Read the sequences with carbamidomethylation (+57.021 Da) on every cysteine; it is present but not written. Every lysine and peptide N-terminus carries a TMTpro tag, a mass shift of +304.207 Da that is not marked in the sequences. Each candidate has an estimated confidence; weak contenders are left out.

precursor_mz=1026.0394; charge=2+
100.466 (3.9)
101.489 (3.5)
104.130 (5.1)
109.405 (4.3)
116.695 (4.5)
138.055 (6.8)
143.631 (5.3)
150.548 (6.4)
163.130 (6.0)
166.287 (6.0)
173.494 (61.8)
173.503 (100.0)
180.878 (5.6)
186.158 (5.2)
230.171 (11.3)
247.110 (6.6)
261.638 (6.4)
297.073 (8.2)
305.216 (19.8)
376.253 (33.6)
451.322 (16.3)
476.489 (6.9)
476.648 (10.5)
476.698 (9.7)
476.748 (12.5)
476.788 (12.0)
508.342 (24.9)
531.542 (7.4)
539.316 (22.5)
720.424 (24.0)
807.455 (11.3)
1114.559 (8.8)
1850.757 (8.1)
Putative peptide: AYPTSICFSPDGK (very strong)
Modifications: only the fixed ones; Precursor error: -2.3 ppm; Matched intensity: 33%; Bonds covered: 7 of 12; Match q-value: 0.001; Order not fixed by the main ion series: P3-I6, C7-F8, P10-D11
What each peak is:
- 451.322: y1
- 508.342: y2
- 720.424: y4
- 807.455: y5
- 1114.559: y7
- 376.253: b1
- 539.316: b2
- 305.216: intact tag

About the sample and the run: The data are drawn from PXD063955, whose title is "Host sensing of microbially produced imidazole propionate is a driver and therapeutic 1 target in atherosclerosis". The sample was obtained from Mus musculus. Proteins were proteolysed with trypsin. Measured on Orbitrap Fusion (HCD).